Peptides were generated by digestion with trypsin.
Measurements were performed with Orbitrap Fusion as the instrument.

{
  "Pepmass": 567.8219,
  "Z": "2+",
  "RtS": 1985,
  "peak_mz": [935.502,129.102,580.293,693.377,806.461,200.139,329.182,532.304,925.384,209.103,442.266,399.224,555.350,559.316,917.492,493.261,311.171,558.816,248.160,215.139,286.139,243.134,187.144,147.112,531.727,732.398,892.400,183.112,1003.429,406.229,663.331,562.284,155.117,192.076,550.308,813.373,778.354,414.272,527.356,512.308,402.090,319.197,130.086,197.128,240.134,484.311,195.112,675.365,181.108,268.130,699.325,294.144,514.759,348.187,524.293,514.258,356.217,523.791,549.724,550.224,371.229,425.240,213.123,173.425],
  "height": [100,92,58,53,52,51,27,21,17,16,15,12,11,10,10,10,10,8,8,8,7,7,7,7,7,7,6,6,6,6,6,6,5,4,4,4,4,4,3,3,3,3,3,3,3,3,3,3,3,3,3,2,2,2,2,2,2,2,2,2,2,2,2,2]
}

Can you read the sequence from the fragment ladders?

With m/z 567.8219 and charge 2+, the precursor has a neutral mass of 1133.629 Da.

Beginning at water plus a proton (19.018), read the y ions from the C-terminus:
y1 147.112: +128.094 = K
y2 248.160: +101.048 = T
y3 319.197: +71.037 = A
y4 406.229: +87.032 = S
y5 493.261: +87.032 = S
y6 580.293: +87.032 = S
y7 693.377: +113.084 = L/I
y8 806.461: +113.084 = L/I
y9 935.502: +129.041 = E
Between the last y ion and the whole peptide (MH+): 199.13 = a gap consistent with A + K

The b-ion series, read from the N-terminus, with a start of 1.007 (one proton):
b2 200.139: +199.132 = a gap consistent with A + K
b3 329.182: +129.043 = E
b4 442.266: +113.084 = L/I
b5 555.350: +113.084 = L/I

These steps get as far as <199.132>ELLSSSATK, leaving the gaps open. Mass does not tell L from I, so L stands for either.

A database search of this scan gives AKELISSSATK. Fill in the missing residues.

199.132 Da is AK, whose residues add up to 199.132.
The whole peptide comes to 1133.629 Da, against 1133.629 measured.

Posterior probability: 0.99
Marked peaks:
| m/z | ion |
|---|---|
| 935.502 | y9 |
| 129.102 | y1-H2O |
| 580.293 | y6 |
| 693.377 | y7 |
| 806.461 | y8 |
| 200.139 | b2 |
| 329.182 | b3 |
| 532.304 | y10 2+ |
| 442.266 | b4 |
| 555.350 | b5 |
| 559.316 | precursor-H2O 2+ iso1 |
| 917.492 | y9-H2O |
| 493.261 | y5 |
| 311.171 | b3-H2O |
| 558.816 | precursor-H2O 2+ |
| 248.160 | y2 |
| 215.139 | EL-CO internal |
| 243.134 | EL internal |
| 147.112 | y1 |
| 183.112 | b2-NH3 |
| 406.229 | y4 |
| 562.284 | y6-H2O |
| 414.272 | a4 |
| 527.356 | a5 |
| 319.197 | y3 |
| 130.086 | y1-NH3 |
| 484.311 | KELI internal |
| 675.365 | y7-H2O |
| 524.293 | y10-NH3 2+ iso1 |
| 356.217 | ELI internal |
| 523.791 | y10-NH3 2+ |
| 371.229 | KEL internal |
| 425.240 | b4-NH3 |